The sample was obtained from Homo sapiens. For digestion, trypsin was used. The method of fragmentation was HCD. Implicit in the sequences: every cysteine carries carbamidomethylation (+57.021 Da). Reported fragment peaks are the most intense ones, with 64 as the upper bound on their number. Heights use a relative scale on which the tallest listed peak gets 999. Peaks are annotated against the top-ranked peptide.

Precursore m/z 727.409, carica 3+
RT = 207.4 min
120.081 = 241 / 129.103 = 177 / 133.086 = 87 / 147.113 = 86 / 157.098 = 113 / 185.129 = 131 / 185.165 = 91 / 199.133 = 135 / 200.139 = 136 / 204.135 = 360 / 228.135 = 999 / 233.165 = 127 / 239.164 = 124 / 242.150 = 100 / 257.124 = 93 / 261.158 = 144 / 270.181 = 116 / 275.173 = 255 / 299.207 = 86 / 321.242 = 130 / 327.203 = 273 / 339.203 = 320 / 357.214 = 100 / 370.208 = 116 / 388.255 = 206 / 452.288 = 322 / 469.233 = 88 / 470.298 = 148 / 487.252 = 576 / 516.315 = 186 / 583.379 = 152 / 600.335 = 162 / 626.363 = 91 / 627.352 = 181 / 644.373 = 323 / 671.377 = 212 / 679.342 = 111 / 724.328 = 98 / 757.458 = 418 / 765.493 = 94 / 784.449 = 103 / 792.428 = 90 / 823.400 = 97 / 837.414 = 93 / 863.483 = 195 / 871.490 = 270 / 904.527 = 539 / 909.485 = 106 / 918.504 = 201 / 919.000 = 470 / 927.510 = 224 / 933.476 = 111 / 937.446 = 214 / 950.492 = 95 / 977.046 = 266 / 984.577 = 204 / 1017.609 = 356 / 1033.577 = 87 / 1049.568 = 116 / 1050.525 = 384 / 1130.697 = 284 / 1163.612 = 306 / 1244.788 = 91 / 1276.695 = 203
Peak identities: y1 = 147.113; y2 = 204.135; y3 = 275.173; y4 = 388.255; y5 = 516.315; y6 = 644.373; y7 = 757.458; y8 = 904.527; y9 = 1017.609; y10 = 1130.697; y15++ = 863.483; y16++ = 927.510; y17++ = 977.046; b2 = 228.135; b3 = 327.203; b8 = 937.446; b9 = 1050.525; b10 = 1163.612; b11 = 1276.695; y1-H2O = 129.103; y6-NH3 = 627.352; y16-H2O++ = 918.504; y16-NH3++ = 919.000; a2 = 200.139; a3 = 299.207; internal LA = 185.129; internal LF-CO = 233.165; internal LQ = 242.150; internal QQ = 257.124; internal LF = 261.158; internal LQQ = 370.208; imm(F) = 120.081
Candidates, best first: {"[Carbamyl]-ALVQTEDHLLLFLQQLAGK": "99%"}
Calculated mass: 2179.2001 Da | Intensity explained: 64% | Protein's organism: Homo sapiens